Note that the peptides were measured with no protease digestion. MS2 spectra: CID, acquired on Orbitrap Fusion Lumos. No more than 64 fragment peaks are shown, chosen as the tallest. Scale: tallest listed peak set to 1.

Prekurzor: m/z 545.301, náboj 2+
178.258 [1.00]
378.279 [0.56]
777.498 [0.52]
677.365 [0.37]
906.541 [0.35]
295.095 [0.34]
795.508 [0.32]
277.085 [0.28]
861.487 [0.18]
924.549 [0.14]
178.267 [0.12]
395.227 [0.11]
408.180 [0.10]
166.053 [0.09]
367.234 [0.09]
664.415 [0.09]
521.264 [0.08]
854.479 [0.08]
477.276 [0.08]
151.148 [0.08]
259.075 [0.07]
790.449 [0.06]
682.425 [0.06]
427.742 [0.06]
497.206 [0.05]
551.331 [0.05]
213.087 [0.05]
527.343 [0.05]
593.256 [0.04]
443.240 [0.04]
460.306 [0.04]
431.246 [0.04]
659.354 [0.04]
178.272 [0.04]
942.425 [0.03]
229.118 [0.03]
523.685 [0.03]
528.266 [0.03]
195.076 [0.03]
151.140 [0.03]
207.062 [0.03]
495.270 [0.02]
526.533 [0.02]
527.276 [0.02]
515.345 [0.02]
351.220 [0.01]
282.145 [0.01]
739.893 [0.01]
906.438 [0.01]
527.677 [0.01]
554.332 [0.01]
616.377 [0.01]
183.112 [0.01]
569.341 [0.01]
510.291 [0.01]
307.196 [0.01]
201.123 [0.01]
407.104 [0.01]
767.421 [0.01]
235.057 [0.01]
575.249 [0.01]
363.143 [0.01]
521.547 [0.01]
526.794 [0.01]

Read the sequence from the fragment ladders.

Precursor m/z 545.301 at 2+ works out to 1088.587 Da neutral mass.

The y series is read from the C-terminus and starts from water plus a proton (19.018):
y1 166.053: +147.035 = M(+15.99)
y2 295.095: +129.042 = E
y3 408.180: +113.085 = L/I
y4 521.264: +113.084 = L/I
y5 677.365: +156.101 = R
y6 790.449: +113.084 = L/I
y7 861.487: +71.038 = A
Beyond the last y ion, up to the whole peptide (MH+): 228.11 = a gap that could be D + L/I, or E + V, or M + P

b series, read from the N-terminus, beginning at a proton (1.007):
b2 229.118: +228.111 = a gap that could be D + L/I, or E + V, or M + P
b? 569.341: +340.223 = a gap of unknown composition
b? 682.425: +113.084 = L/I
b? 795.508: +113.083 = L/I
b? 924.549: +129.041 = E
Final b -> MH+ less water: 147.04 = M(+15.99)

So far the sequence reads [228.111]ALRLLEM(+15.99), with masses in place of the unread parts. Mass does not tell L from I, so L stands for either.

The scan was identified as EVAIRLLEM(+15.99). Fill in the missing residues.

- EV: calculated 228.111, observed 228.111
The whole peptide comes to 1088.590 Da, against 1088.587 measured.

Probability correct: 99%
Ions assigned:
777.498: b7-18
677.365: y5
906.541: b8-18
295.095: y2
795.508: b7
277.085: y2-18
861.487: y7
924.549: b8
395.227: b4-18
408.180: y3
166.053: y1
664.415: b6-18
521.264: y4
790.449: y6
682.425: b6
551.331: b5-18
431.246: y7(2+)
659.354: y5-18
229.118: b2
282.145: b3-18
569.341: b5
201.123: a2